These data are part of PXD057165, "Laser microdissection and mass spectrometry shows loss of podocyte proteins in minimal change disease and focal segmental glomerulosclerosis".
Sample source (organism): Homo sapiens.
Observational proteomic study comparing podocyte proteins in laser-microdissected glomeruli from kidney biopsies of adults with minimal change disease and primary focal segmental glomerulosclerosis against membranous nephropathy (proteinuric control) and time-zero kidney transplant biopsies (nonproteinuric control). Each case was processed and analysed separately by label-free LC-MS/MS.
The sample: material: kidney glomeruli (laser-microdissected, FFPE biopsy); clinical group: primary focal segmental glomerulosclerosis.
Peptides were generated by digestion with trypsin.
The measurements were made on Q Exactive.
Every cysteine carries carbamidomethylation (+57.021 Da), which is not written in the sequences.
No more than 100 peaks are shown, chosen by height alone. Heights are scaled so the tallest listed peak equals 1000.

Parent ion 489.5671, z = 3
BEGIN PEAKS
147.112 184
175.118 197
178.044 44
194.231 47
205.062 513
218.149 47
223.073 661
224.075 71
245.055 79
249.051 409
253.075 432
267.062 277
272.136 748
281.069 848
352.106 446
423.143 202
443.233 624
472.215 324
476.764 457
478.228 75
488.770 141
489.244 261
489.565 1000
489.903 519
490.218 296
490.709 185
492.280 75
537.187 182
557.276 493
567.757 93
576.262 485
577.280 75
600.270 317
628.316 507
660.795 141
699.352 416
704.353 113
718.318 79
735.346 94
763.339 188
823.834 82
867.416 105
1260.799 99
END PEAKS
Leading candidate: RN(+0.98)AEQYKDQADK
Estimated confidence: almost certain, 98%
Other candidates: none in contention
Elemental formula: C60H95N19O24
Monoisotopic mass: 1465.6797 Da
Share of listed intensity explained: 39%
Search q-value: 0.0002
From protein: Myosin-9 (MYH9, P35579)
Residues: 1856-1867
Taxon: Homo sapiens
Precursor neutral mass: 1465.679 Da
Order taken from the database: R1-N2, A3-E4, D8-Q9, A10-D11
Matched peaks:
147.112 → y1
272.136 → b2
443.233 → y4-H2O
472.215 → b4
489.565 → prec^3
489.903 → prec^3 13C
567.757 → b9^2
576.262 → y5
600.270 → b5
660.795 → b11^2
704.353 → y6
735.346 → a6
763.339 → b6
867.416 → y7